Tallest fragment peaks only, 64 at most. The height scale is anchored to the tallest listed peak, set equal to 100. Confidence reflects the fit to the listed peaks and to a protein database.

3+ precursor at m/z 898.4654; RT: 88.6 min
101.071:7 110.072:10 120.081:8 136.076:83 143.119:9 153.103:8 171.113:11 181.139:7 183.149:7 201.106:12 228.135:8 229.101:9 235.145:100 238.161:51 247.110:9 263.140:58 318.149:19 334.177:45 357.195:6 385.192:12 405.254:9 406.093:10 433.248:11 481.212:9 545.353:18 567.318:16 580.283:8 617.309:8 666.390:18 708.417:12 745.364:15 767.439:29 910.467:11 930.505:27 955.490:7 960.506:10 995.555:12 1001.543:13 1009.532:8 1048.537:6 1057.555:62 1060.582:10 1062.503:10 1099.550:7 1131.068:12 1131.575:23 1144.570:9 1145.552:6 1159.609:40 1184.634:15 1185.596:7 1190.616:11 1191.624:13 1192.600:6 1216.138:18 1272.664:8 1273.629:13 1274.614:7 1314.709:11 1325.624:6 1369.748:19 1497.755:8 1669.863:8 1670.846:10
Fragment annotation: 101.07 (Q immonium) | 110.07 (H immonium) | 136.08 (Y immonium) | 143.12 (int. VA-28) | 171.11 (int. VA) | 181.14 (y1) | 235.15 (a2) | 238.16 (y2) | 247.11 (int. VM[Oxidation]) | 263.14 (b2) | 318.15 (int. AVM[Oxidation]) | 334.18 (b3) | 405.25 (a4) | 433.25 (b4) | 567.32 (y5) | 580.28 (b5) | 617.31 (int. PPHIGD) | 666.39 (y6) | 767.44 (y7) | 930.51 (y8) | 960.51 (y18^2+) | 1001.54 (y9) | 1048.54 (y20-18^2+) | 1057.56 (y20^2+) | 1131.07 (y21^2+) | 1131.58 (y21^2+ M+1) | 1159.61 (y11) | 1216.14 (y23^2+) | 1369.75 (y13) | 1669.86 (y16)
Likeliest peptide: YVAVM[Oxidation]PPHIGDQPLTGAYTVTLDGR[Label:13C(6)] (prob. 0.99)
PTMs: oxidation on M5 and a heavy SILAC label on R25; Chemical formula: C114[13C]6H187N31O37S; Calculated monoisotopic mass: 2692.3626 Da; Error: +4.4 ppm; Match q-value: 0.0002; Protein's organism: Homo sapiens; Measured neutral mass: 2692.374 Da; Order not fixed by the main ion series: Y1-V2, H8-I9, G10-Q12, P13-L14, T15-G16, T21-D23

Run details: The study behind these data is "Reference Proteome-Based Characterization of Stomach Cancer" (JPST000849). Sampled organism(s): Homo sapiens. Recorded for this sample: strain: SNU-16; material: cells; health: stomach cancer; fraction: fraction 6. Protease for the digest: trypsin. Acquisition details: instrument Q Exactive, fragmentation HCD.